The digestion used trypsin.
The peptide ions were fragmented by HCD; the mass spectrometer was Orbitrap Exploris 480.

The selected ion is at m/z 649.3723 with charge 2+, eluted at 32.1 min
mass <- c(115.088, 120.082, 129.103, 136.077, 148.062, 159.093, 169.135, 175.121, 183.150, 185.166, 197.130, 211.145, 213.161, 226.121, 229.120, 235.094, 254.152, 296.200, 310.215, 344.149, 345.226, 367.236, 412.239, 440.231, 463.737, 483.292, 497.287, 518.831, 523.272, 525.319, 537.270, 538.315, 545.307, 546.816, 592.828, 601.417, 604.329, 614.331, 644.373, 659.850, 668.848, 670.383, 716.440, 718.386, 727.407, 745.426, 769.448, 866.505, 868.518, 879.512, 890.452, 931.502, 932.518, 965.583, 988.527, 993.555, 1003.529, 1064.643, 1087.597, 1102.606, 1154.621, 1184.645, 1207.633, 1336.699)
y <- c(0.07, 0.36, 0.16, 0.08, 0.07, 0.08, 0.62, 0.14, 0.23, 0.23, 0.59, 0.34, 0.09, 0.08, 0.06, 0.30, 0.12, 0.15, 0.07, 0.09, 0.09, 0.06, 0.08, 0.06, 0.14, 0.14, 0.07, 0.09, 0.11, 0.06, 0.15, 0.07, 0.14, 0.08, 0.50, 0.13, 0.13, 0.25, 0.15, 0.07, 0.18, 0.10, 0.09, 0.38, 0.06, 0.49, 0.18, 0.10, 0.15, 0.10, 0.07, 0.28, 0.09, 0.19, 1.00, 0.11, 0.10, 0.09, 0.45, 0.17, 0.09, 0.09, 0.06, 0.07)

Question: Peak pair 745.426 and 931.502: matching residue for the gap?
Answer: The spacing of 186.076 matches tryptophan (W), whose residue mass is 186.079.

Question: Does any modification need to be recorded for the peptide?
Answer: No, none to report.

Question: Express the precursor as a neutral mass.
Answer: It comes to 1296.730 Da, via (m/z − 1.00728) × 2.

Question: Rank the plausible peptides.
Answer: LPVGWTVAEGLR
Posterior probability: 99%

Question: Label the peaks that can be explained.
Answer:
* 159.093 = imm W
* 175.121 = y1+
* 183.150 = a2+
* 211.145 = b2+
* 254.152 = internal-PVG
* 310.215 = b3+
* 345.226 = y3+
* 367.236 = b4+
* 440.231 = internal-PVGW
* 545.307 = y5+
* 592.828 = y11++
* 644.373 = y6+
* 727.407 = y7-H2O+
* 745.426 = y7+
* 931.502 = y8+
* 988.527 = y9+
* 1087.597 = y10+
* 1184.645 = y11+
Probable co-eluting peptide: VIDGPFGGFNGVVEDVNYDKGKLR, 4+, precursor 649.59. Ions: b2+ 213.161, y5+ 601.417, y6+ 716.440, y7+ 879.512, y8+ 993.555, y11+ 1336.699